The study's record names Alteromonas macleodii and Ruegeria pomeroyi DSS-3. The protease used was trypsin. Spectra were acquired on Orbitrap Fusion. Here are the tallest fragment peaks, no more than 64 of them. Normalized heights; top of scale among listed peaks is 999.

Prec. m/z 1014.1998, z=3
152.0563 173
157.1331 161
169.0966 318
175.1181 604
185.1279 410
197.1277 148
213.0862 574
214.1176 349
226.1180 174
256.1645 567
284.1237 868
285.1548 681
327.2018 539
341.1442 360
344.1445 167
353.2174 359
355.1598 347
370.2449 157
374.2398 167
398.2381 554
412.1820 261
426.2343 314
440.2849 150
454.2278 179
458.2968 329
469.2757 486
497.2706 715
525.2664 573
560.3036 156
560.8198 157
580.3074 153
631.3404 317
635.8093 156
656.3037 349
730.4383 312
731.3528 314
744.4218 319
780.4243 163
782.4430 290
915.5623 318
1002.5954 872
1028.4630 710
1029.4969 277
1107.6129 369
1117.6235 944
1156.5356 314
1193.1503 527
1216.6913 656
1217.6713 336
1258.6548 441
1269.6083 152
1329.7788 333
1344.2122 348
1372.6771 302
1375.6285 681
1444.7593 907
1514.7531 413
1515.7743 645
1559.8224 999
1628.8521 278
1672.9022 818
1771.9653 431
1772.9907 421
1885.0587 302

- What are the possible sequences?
  1. APDAGLMGDGTGILVIDDLVDSGKTLELVR (almost certain, 99%)

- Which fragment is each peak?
  169.0966 → b(2)
175.1181 → y(1)
213.0862 → internal PD
284.1237 → b(3)
341.1442 → internal PDAG
344.1445 → internal IDD
355.1598 → b(4)
370.2449 → y(3)-NH3
412.1820 → b(5)
454.2278 → internal PDAGL
497.2706 → a(6)
525.2664 → b(6)
656.3037 → b(7)
730.4383 → y(6)
780.4243 → y(14)++
915.5623 → y(8)
1002.5954 → y(9)
1117.6235 → y(10)
1156.5356 → b(13)
1193.1503 → y(23)++
1216.6913 → y(11)
1258.6548 → y(24)++
1269.6083 → b(14)
1329.7788 → y(12)
1559.8224 → y(14)
1672.9022 → y(15)
1771.9653 → y(16)
1885.0587 → y(17)

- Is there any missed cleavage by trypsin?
  Uncut after K24; total 1.

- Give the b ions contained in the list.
  b2, b3, b4, b5, b6, b7, b13 and b14.